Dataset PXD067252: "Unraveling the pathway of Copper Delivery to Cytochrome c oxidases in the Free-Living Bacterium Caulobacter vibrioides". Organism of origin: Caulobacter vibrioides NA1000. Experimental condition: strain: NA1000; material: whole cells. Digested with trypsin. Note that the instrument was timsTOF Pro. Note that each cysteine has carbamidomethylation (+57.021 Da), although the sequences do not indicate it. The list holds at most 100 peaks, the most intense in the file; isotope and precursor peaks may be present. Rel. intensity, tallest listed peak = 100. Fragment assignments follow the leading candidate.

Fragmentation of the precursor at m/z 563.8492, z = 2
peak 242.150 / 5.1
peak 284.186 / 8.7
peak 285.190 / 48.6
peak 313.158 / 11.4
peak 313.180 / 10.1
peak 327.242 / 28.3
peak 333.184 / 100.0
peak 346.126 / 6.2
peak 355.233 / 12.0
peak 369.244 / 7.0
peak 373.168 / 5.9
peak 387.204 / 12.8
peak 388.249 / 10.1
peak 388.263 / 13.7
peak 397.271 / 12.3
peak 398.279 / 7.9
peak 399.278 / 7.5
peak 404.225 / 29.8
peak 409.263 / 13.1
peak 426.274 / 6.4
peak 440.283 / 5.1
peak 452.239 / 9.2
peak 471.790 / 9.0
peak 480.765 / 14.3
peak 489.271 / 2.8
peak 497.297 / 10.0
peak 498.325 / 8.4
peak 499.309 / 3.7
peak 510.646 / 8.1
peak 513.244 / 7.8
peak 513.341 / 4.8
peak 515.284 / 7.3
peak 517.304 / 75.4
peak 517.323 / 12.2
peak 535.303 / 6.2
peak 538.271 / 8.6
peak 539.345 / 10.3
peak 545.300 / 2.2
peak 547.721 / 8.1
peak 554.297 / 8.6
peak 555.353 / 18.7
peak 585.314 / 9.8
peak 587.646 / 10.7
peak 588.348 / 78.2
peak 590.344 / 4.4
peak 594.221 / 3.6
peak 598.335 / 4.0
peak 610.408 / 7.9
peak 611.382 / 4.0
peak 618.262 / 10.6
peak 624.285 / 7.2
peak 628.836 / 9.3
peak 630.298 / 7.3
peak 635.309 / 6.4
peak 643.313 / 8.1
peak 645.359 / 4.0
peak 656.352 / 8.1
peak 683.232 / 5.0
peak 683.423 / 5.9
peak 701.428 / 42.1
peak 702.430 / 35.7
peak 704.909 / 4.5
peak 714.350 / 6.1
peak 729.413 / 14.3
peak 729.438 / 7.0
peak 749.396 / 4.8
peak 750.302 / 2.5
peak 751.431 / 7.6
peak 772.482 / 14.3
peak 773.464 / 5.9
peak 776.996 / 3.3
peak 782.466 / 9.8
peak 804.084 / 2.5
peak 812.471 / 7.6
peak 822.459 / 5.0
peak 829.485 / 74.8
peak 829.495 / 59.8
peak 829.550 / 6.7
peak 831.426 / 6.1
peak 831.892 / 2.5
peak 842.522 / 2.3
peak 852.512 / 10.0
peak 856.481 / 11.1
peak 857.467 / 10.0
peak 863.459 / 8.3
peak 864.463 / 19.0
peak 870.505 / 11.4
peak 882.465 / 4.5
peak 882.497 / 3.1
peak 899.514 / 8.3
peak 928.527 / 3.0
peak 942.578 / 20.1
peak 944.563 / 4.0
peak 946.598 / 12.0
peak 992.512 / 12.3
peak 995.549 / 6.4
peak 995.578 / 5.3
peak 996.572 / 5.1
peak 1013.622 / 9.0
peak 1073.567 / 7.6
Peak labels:
333.184 y3
404.225 y4
517.304 y5
588.348 y6
701.428 y7
772.482 y8
829.485 y9
942.578 y10
471.790 y10^2+
1013.622 y11
355.233 b4
426.274 b5
539.345 b6
387.204 y4-NH3
499.309 y5-H2O
683.423 y7-H2O
812.471 y9-NH3
398.279 a5
242.150 int AIG
702.430 y7 isotope
Peptide: LAIGALALASAR (confident)
Monoisotopic mass: 1125.6870 Da; Bonds covered: 9 of 11; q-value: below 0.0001; Protein: DctA-YdbH superfamily protein (CCNA_03665, A0A0H3CCS4); Residues whose order the peaks leave open: S10-R12